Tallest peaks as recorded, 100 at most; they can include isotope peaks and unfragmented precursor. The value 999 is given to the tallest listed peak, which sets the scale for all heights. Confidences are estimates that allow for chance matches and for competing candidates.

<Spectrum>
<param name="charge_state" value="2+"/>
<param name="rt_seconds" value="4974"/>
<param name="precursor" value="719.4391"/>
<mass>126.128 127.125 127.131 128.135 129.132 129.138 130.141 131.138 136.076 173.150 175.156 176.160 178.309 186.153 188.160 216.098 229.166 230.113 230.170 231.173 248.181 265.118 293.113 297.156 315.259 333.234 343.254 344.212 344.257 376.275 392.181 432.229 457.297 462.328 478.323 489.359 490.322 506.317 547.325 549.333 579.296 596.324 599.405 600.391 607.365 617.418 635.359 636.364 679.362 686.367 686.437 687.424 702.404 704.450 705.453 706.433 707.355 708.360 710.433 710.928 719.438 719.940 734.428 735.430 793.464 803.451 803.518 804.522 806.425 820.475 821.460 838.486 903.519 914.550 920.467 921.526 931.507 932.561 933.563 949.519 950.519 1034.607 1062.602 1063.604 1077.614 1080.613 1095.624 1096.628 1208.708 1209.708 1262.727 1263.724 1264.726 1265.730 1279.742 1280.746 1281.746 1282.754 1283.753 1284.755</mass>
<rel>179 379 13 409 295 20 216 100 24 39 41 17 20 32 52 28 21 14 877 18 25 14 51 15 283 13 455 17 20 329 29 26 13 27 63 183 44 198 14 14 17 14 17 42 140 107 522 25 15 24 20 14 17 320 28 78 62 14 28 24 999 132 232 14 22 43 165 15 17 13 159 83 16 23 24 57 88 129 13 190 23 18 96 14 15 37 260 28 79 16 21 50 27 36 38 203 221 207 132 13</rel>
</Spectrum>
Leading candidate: (tmt)-LYEVSQLK(tmt), 0.99
Modified residues: a TMT 6/10/11-plex tag on the N-terminus and a TMT 6/10/11-plex tag on K8 | Calculated mass: 1436.8645 Da | Backbone bonds with an ion: 7 of 7 | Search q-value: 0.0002 | Organism: Mus musculus | Termini: one end was not made by the enzyme
Fragment annotation: reporter ion 126.128 | reporter ion 127.125 | reporter ion 127.131 | reporter ion 128.135 | reporter ion 129.132 | reporter ion 129.138 | reporter ion 130.141 | reporter ion 131.138 | Imm-Y 136.076 | int(SQ) 216.098 | intact tag 230.170 | intact tag+i 231.173 | int(YE-28) 265.118 | int(YE) 293.113 | a1 315.259 | b1 343.254 | y4-17(2+) 344.212 | b1+i 344.257 | y1 376.275 | int(YEV) 392.181 | a2 478.323 | y2 489.359 | b2 506.317 | y3-18 599.405 | y3-17 600.391 | a3 607.365 | y3 617.418 | b3 635.359 | b3+i 636.364 | y4-18 686.437 | y4-17 687.424 | y4 704.450 | y4+i 705.453 | a4 706.433 | precursor-18(2+) 710.433 | precursor(2+) 719.438 | precursor(2+)+i 719.940 | b4 734.428 | b4+i 735.430 | a5 793.464 | b5-18 803.451 | y5 803.518 | y5+i 804.522 | b5 821.460 | y6-18 914.550 | a6 921.526 | b6-18 931.507 | y6 932.561 | y6+i 933.563 | b6 949.519 | b6+i 950.519 | a7 1034.607 | b7 1062.602 | b7+i 1063.604 | y7-18 1077.614 | y7 1095.624 | y7+i 1096.628

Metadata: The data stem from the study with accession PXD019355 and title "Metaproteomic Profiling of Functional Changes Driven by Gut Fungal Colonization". The sample was taken from Mus musculus. Experimental condition: material: jejunal tissue. The digestion used trypsin. Instrument and fragmentation method: Orbitrap Fusion Lumos, HCD.